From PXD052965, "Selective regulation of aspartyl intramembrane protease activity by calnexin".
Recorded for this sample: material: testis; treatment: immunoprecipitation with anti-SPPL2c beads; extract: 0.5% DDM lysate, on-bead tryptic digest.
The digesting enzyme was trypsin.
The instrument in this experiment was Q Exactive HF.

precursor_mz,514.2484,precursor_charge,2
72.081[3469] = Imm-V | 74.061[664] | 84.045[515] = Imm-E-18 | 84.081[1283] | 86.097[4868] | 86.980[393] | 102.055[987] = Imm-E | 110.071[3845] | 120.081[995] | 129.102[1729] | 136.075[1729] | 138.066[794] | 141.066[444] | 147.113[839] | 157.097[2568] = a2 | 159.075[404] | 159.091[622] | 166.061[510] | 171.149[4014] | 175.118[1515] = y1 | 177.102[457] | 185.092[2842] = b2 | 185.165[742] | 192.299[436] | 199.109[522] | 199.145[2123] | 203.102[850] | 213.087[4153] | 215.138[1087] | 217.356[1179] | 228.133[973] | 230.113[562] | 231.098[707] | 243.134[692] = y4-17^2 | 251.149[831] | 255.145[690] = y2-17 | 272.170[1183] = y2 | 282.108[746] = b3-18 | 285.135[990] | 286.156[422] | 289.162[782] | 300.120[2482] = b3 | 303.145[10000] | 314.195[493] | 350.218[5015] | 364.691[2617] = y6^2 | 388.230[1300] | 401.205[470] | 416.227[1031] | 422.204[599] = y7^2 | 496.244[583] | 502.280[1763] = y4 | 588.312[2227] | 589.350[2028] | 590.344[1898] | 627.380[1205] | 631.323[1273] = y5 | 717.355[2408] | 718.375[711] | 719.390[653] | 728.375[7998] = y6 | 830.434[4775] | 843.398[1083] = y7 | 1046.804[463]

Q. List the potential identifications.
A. SPDPEMVPR (confident)

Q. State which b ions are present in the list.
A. b2 and b3.

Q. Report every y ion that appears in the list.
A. y1, y2, y4, y5, y6 and y7.

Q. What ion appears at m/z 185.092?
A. The peak at m/z 185.092 comes from b2, that is, the first 2 residues (SP), charge 1+.

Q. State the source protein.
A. Protein transport protein Sec16A (Sec16a, E9QAT4), residues 2043 to 2051.